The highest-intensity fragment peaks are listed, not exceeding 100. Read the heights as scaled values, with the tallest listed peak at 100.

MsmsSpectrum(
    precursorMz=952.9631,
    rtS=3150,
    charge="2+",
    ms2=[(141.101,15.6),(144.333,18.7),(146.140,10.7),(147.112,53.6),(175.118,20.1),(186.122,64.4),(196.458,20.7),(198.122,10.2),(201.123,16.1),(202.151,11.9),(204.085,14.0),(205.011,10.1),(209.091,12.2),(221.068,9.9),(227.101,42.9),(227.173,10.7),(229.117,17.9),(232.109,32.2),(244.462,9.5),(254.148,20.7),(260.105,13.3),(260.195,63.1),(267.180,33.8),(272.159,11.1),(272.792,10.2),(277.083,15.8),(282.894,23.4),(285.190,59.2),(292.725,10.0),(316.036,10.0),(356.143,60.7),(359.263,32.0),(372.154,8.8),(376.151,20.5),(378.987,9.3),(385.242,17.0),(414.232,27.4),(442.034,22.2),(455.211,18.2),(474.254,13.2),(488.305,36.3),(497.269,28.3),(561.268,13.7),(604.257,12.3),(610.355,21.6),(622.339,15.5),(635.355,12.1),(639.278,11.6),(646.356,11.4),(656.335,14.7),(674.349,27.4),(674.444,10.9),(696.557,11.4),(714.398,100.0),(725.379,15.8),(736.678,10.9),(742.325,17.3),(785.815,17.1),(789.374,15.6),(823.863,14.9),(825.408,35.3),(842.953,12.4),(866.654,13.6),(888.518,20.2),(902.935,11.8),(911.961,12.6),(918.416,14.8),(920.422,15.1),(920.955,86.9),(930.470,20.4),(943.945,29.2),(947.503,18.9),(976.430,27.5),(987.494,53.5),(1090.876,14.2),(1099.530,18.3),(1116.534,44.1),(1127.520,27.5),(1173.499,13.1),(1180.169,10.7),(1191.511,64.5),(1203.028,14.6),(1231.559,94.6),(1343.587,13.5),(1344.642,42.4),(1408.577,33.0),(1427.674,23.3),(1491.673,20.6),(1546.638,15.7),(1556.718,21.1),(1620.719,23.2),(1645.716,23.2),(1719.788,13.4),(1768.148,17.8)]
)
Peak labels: 147.112 = y1; 186.122 = b2; 201.123 = int. VE-CO; 209.091 = int. EP-H2O; 227.101 = int. EP; 229.117 = int. VE; 260.195 = y2; 267.180 = b3-H2O; 277.083 = int. EM(ox); 285.190 = b3; 356.143 = int. EPE; 359.263 = y3; 376.151 = int. VEM(ox); 414.232 = b4; 455.211 = int. PEEV; 488.305 = y4; 497.269 = b5-CH4SO; 561.268 = b5; 610.355 = b6-CH4SO; 646.356 = a6; 656.335 = b6-H2O; 674.349 = b6; 714.398 = y6; 725.379 = b7-CH4SO; 789.374 = b7; 918.416 = b8; 920.955 = prec-CH4SO++; 930.470 = y8; 943.945 = prec-H2O++; 987.494 = y9; 1116.534 = y10; 1127.520 = b11-CH4SO; 1173.499 = b11-H2O; 1191.511 = b11; 1231.559 = y11; 1344.642 = y12; 1427.674 = y13-CH4SO; 1491.673 = y13; 1546.638 = b14; 1556.718 = y14-CH4SO; 1620.719 = y14; 1645.716 = b15; 1719.788 = y15
Top hit: GKVEM(ox)IDEGSEPEEVIK (prob. 99%)
Mods: oxidation on M5
Chemical formula: C80H133N19O32S
Theoretical neutral mass: 1903.9085 Da
Error: +1.7 ppm
Explained intensity: 65%
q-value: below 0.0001
Source protein: Scinderin like a (scinla, A0A671V506)
Observed mass: 1903.912 Da
Order not shown by the fragments: G1-K2, S10-E11, P12-E13

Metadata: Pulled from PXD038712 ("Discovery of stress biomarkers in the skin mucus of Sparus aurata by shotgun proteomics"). Sample: Sparus aurata. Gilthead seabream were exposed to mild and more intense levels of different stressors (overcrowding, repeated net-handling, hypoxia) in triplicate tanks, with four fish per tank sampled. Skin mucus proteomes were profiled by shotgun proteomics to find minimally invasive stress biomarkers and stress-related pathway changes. The protease used was trypsin. For these measurements the instrument was Q Exactive.